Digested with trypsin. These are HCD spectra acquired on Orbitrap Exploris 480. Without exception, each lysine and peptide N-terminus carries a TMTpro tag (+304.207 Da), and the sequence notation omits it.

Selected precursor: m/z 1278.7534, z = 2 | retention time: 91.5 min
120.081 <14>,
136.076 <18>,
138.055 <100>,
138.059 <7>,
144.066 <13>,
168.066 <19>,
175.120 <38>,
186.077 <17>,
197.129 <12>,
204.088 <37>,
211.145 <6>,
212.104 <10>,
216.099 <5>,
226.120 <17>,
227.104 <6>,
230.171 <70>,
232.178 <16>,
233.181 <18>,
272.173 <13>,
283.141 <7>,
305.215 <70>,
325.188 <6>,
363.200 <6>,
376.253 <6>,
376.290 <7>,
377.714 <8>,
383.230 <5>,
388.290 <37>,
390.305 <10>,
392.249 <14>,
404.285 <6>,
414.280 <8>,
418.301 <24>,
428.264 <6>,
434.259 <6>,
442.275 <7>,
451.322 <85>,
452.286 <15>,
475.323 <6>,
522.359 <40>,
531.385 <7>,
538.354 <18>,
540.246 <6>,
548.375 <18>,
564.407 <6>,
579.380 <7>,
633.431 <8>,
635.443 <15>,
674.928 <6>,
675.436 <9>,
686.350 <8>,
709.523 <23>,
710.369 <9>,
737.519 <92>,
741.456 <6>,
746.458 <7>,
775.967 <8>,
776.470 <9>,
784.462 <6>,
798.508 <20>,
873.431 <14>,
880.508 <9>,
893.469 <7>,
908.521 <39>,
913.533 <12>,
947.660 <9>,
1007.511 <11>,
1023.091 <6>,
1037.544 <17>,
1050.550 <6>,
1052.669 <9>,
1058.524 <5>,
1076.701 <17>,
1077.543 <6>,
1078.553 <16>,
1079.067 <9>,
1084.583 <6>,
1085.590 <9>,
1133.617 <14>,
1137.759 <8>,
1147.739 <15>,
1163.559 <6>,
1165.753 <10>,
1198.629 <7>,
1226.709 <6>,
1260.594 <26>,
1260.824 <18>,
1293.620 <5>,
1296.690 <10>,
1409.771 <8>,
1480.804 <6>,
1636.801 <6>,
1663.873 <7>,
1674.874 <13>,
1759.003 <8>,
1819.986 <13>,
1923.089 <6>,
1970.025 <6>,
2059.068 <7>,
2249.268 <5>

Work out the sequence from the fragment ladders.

The 2+ precursor at m/z 1278.7534 corresponds to a neutral mass of 2555.492 Da.

y ladder as read from the C-terminus, with water plus a proton (19.018) as the base:
y1 451.322: +432.304 = K(+304.21)
y2 522.359: +71.037 = A
y3 635.443: +113.084 = L/I
y4 798.508: +163.065 = Y
y5 913.533: +115.025 = D
y7 1133.617: +220.084 = a gap that could be G + Y
y8 1296.690: +163.073 = Y
y9 1409.771: +113.081 = L/I
y10 1480.804: +71.033 = A
y 1819.986: +339.182 = a gap, left open
From the last y ion to the whole peptide (MH+): 736.51 = K(+304.21) with the terminal +304.21

Start at 1.007 (a proton) and follow the b series from the N-terminus:
b1 737.519: +736.512 = K(+304.21) with the terminal +304.21
b3 947.660: +210.141 = a gap that could be L/I + P
b4 1076.701: +129.041 = E
b5 1147.739: +71.038 = A
b6 1260.824: +113.085 = L/I
b 1759.003: +498.179 = a gap, left open

So far the sequence reads K[210.141]EALY[220.084]DYLAK, with masses in place of the unread parts. Each L may be isoleucine.

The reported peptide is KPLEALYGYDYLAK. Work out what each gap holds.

The gap of 210.141 is PL, calculated 210.137.
The gap of 220.084 is GY, calculated 220.085.
Peptide mass: 2555.482 Da (calculated).

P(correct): 0.99
Labelled peaks: y1 +K 451.322, y2 +A 522.359, y3 +L 635.443, y4 +Y 798.508, y5 +D 913.533, y7 +GY 1133.617, y8 +Y 1296.690, y9 +L 1409.771, y10 +A 1480.804, y13 +PLE 1819.986, b1 +K 737.519, b3 +PL 947.660, b4 +E 1076.701, b5 +A 1147.739, b6 +L 1260.824, b10 1759.003, a1 709.523, immonium Y 136.076, cleaved tag 305.215